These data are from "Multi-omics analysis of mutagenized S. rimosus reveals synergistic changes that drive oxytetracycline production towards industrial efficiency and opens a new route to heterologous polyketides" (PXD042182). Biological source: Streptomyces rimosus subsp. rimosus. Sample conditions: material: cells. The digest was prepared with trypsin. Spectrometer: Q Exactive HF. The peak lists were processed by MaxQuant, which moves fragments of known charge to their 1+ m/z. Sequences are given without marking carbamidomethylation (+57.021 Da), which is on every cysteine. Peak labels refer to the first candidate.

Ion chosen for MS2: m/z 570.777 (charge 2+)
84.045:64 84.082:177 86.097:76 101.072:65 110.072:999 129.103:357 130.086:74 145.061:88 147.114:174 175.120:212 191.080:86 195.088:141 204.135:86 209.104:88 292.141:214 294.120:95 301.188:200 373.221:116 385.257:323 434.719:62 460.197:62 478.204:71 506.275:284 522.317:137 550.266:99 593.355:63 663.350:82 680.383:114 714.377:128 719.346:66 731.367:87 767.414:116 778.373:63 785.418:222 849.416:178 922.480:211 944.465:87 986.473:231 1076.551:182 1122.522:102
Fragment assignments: y1 +K 147.114, y5 550.266, y6 +L 663.350, y7 +D 778.373, y8 +A 849.416, y9 +H 986.473, b3 +PGH 292.141, b5 +AD 478.204, b8 +LAG 719.346, y1-H2O 129.103, y1-NH3 130.086, y7-CH4SO 714.377, y8-CH4SO 785.418, y9-CH4SO 922.480, b5-H2O 460.197, imm(Q-NH3) 84.045, imm(K-NH3) 84.082, imm(L/I) 86.097, imm(Q) 101.072, imm(H) 110.072
Shortlist:
1. PGHADLAGM[Oxidation]QK (confident)
Modified residues: oxidation on M9 | Chemical formula: C47H77N15O16S | Bond coverage: 7 of 10 | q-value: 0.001 | Protein's organism: Streptomyces rimosus | Residues whose order the peaks leave open: P1-G2, A7-G8, M9-Q10